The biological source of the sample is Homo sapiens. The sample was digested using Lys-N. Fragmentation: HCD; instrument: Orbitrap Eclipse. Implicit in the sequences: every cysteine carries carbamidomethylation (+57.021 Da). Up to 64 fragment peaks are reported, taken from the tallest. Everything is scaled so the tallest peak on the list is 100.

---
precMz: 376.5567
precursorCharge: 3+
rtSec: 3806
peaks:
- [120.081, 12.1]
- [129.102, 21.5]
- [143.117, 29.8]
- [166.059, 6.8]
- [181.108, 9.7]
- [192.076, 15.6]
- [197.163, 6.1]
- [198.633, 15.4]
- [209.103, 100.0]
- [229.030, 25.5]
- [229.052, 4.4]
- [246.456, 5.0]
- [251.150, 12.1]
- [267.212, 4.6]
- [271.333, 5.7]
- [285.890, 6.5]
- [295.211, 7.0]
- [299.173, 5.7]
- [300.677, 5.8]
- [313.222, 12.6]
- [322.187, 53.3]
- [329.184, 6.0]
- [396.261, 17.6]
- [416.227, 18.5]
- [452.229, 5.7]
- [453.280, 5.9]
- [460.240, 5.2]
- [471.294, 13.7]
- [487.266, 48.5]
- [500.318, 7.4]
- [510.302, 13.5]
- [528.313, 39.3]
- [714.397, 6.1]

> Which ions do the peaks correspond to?
416.227 y3, 487.266 y4, 300.677 y5++, 329.184 y6++, 714.397 y7, 313.222 b3, 471.294 b5, 528.313 b6, 295.211 b3-H2O, 396.261 b4-H2O, 198.633 b4-H2O++, 453.280 b5-H2O, 510.302 b6-H2O, 500.318 a6, 181.108 internal-AH-CO, 209.103 internal-AH, 251.150 internal-HL, 322.187 internal-IAH, 120.081 Imm-F

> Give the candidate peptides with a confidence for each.
KALTGGIAHLF, 99%

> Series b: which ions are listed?
b3, b5 and b6.

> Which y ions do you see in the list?
y3, y4, y5, y6 and y7.

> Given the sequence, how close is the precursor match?
Against the calculated m/z of 376.5572, the error is -1.4 ppm.